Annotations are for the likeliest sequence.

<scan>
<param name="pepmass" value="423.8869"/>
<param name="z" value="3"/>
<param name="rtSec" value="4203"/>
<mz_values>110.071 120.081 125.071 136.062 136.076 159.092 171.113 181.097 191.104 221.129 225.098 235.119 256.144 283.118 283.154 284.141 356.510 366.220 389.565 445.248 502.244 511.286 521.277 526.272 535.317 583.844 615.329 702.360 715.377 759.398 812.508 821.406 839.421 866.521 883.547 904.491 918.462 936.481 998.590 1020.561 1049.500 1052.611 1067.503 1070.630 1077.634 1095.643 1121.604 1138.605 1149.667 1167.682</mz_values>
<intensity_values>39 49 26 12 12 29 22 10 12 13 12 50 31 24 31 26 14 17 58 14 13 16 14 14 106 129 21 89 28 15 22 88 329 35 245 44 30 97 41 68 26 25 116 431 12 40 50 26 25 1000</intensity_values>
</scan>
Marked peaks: 904.491 [y8], 521.277 [y9^2 +H], 1138.605 [y10 +P], 1067.503 [b9], 1049.500 [b9-H2O], 110.071 [Imm-H]
Peptide: MPHSIMRVDIA (0.90)
Mods: none | Elemental formula: C54H92N16O15S2 | Calculated mass: 1268.6369 Da | Mass error: +1.5 ppm | Cleavages seen: 4 of 10 | Source protein: Beta-centractin (ACTR1B, P42025) | Location: 176-186

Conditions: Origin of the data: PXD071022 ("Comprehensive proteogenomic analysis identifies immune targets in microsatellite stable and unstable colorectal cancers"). Sample from Homo sapiens. Recorded for this sample: material: primary tumor tissue (colon); clinical group: colorectal adenocarcinoma; extract: HLA class I peptides (W6/32 immunoprecipitation). These peptides were analyzed without prior protease digestion. Instrument of acquisition: Orbitrap Ascend.